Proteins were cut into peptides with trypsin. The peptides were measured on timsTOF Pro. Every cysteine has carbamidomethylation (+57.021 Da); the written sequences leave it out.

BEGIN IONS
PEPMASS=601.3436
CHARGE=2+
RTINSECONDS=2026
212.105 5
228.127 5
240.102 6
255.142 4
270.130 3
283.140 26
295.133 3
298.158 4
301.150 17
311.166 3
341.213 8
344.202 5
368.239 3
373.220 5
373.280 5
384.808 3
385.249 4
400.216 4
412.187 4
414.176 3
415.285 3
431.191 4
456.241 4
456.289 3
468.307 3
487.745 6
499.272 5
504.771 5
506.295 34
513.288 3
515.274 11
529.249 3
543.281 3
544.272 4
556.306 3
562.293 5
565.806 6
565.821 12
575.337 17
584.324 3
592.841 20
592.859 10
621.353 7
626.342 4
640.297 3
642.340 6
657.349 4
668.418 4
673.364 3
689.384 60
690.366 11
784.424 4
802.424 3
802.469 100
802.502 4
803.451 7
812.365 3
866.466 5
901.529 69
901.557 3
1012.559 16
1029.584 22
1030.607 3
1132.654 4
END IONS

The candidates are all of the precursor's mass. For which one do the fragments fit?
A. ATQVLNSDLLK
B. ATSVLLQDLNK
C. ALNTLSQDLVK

ATQVLNSDLLK, option A.

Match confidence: 99%
Fragment assignments: y3 +LLK 373.280 | y5 +SD 575.337 | y6 +N 689.384 | y7 +L 802.469 | y8 +V 901.529 | y9 +Q 1029.584 | y10++ +T 565.821 | b3 +ATQ 301.150 | b4 +V 400.216 | y9-NH3 1012.559 | y9-H2O++ 506.295 | b3-H2O 283.140 | b8-NH3 812.365